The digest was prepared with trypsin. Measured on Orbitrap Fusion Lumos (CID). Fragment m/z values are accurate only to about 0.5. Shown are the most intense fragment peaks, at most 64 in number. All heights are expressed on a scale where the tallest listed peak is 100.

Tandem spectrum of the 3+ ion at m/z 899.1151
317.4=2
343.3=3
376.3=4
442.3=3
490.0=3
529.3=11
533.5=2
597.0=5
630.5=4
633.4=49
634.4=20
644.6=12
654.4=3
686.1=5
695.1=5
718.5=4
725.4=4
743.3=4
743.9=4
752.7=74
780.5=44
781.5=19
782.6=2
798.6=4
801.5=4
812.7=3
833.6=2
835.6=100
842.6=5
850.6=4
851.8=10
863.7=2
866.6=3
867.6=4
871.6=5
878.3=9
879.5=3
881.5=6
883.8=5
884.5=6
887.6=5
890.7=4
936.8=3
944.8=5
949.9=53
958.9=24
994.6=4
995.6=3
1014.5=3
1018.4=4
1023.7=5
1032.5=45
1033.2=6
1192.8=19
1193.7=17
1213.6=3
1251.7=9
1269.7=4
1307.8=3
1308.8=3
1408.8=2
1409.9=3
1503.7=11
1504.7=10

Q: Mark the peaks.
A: 633.4 y3+ | 780.5 y4+ | 994.6 y6+ | 1192.8 y8+ | 597.0 y8++ | 1307.8 y9+ | 654.4 y9++ | 1408.8 y10+ | 725.4 b5+ | 812.7 b6+ | 1014.5 b8+ | 644.6 b11++ | 695.1 b12++ | 1503.7 b13+ | 752.7 b13++ | 851.8 b15++ | 958.9 b17++ | 1032.5 b18++ | 1269.7 b11-H2O+ | 634.4 y3+ 13C | 781.5 y4+ 13C | 995.6 y6+ 13C | 1193.7 y8+ 13C | 1308.8 y9+ 13C | 1504.7 b13+ 13C

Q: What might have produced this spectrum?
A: [TMT6plex]-SSPSHSTTSGETDPTTIFPC[Carbamidomethyl]K[TMT6plex]
Est. probability: 0.99
Also possible: none close

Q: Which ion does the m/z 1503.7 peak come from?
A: The m/z 1503.7 peak is b13+, meaning the first 13 residues (SSPSHSTTSGETD), charge 1+.